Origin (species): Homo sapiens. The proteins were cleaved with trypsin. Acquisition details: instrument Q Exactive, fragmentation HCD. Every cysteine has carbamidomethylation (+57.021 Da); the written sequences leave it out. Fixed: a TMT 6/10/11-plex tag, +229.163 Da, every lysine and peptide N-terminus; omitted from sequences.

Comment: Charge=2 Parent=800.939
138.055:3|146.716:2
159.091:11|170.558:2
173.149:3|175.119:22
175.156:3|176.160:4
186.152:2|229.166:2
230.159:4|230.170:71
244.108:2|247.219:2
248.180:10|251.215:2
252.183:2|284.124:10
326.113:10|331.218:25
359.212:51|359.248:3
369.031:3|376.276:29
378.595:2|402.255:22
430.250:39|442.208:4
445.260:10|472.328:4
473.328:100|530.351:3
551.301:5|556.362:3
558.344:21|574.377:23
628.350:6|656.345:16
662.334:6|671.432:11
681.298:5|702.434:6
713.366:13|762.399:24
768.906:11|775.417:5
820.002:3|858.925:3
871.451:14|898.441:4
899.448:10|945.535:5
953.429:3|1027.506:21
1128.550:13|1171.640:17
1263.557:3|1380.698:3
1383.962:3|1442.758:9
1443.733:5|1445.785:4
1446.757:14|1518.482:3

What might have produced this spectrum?
EAPEGWQTPK (99%)

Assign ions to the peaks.
- 376.28: y1
- 473.33: y2
- 574.38: y3
- 702.43: y4
- 945.54: y6
- 1171.64: y8
- 359.21: b1
- 430.25: b2
- 656.35: b4
- 713.37: b5
- 899.45: b6
- 1027.51: b7
- 1128.55: b8
- 359.25: y1-NH3
- 556.36: y3-H2O
- 331.22: a1
- 402.26: a2
- 628.35: a4
- 871.45: a6
- 244.11: internal-GW
- 284.12: internal-PEG
- 159.09: imm(W)
- 230.17: intact tag

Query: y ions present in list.
y1, y2, y3, y4, y6 and y8.

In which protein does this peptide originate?
Small ribosomal subunit protein mS38 (AURKAIP1, Q9NWT8), residues 184 to 193.